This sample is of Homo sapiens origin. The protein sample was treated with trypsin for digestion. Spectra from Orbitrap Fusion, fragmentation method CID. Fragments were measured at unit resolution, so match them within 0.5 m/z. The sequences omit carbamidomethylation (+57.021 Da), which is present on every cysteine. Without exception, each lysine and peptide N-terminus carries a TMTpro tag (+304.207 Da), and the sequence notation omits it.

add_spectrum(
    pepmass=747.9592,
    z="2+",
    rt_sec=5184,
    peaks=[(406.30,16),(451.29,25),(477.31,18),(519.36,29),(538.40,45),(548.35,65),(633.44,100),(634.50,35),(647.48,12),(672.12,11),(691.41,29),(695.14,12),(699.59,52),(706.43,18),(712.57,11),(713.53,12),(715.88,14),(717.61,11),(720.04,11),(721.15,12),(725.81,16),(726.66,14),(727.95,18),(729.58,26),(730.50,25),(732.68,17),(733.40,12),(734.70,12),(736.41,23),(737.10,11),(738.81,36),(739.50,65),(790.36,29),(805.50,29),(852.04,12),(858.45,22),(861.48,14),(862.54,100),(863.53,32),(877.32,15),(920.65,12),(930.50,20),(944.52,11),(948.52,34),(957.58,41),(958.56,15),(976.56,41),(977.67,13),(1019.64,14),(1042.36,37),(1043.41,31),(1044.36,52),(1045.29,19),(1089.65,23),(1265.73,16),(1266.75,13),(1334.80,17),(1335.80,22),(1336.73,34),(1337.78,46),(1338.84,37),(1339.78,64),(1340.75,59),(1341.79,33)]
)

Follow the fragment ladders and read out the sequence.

Neutral precursor mass: 1493.904 Da, from m/z 747.9592 at charge 2+.

y ladder as read from the C-terminus, with water plus a proton (19.018) as the base:
y1 451.29: +432.27 = K(+304.21)
y2 538.40: +87.11 = S
y ion 862.54: +324.14 = unidentified residues
y ion 976.56: +114.02 = N
y ion 1089.65: +113.09 = L/I
MH+ exceeds the last y ion by 405.26, corresponding to T with the terminal +304.21

b ladder, read from the N-terminal end, beginning with a proton (1.007):
b1 406.30: +405.29 = T with the terminal +304.21
b2 519.36: +113.06 = L/I
b3 633.44: +114.08 = N
b5 858.45: +225.01 = a gap consistent with P + Q
b6 957.58: +99.13 = V
Taking water and the last b ion from MH+ leaves 519.32 = a gap consistent with K(+304.21) + S

Together the steps give TLN{225.01}VSK, with each open stretch written as its mass. Mass does not tell L from I, so L stands for either.

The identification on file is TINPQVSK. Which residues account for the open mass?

225.01 = PQ (calculated 225.111)
Its calculated mass is 1493.906 Da, and the precursor gives 1493.904.

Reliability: firm
Identified fragments: b1 (406.30), y1 (451.29), b2 (519.36), y2 (538.40), b3 (633.44), b3+i (634.50), b4-NH3 (713.53), p-H2O²⁺ (738.81), b5 (858.45), y5 (862.54), y5+i (863.53), b6 (957.58), y6 (976.56), y6+i (977.67), y7 (1089.65)